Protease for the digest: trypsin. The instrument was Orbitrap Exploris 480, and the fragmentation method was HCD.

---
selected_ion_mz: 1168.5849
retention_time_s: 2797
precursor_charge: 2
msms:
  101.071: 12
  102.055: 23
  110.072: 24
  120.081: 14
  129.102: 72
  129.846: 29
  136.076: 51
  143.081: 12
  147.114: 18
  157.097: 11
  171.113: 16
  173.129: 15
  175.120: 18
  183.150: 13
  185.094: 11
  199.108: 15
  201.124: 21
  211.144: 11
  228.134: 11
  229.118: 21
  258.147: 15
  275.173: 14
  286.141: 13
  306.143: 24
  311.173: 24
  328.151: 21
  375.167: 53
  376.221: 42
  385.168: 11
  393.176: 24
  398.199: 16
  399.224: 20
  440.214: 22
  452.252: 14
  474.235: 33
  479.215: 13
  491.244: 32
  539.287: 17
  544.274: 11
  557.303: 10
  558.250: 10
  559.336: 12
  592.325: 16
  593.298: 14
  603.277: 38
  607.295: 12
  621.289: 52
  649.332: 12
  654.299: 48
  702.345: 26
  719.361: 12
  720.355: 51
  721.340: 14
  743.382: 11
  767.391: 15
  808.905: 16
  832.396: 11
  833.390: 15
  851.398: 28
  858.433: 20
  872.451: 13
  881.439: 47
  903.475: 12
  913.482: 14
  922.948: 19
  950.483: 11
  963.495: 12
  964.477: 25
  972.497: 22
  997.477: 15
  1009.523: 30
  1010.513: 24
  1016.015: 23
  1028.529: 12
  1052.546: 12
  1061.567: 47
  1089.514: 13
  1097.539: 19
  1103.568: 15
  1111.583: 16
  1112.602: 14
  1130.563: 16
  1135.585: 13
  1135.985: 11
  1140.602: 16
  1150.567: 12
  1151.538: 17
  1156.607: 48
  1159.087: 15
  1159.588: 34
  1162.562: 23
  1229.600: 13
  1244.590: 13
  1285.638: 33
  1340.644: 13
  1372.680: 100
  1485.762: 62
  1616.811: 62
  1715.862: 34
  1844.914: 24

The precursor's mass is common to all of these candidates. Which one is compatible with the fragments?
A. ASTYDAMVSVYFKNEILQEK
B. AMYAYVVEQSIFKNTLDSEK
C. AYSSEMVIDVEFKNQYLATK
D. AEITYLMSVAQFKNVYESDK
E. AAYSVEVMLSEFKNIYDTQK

Option E: AAYSVEVMLSEFKNIYDTQK.

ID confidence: almost certain
Annotation:
1372.680,y11
129.102,y1-H2O
1485.762,y12
1616.811,y13
375.167,b4-H2O
621.289,b6
720.355,b7
136.076,immonium Y
1156.607,y9
654.299,y5
881.439,y7
376.221,y3
603.277,b6-H2O
1159.588,p-H2O(2+)
1715.862,y14
474.235,b5-H2O
1285.638,y10
491.244,y4
1009.523,y8
851.398,b8
702.345,b7-H2O
964.477,b9
1844.914,y15
306.143,b3
393.176,b4
102.055,immonium E
1016.015,y17(2+)
1162.562,b11-H2O
972.497,y16(2+)
201.124,internal-LS
229.118,internal-VE
858.433,y14(2+)
1097.539,y18(2+)
922.948,y15(2+)
147.114,y1
808.905,y13(2+)
833.390,b8-H2O
767.391,y6
173.129,internal-LS-CO
258.147,y2-NH3
120.081,immonium F
275.173,y2
479.215,internal-YSVE
963.495,y16-H2O(2+)
101.071,immonium Q
719.361,b13-H2O(2+)
143.081,b2
228.134,internal-NI
743.382,y12(2+)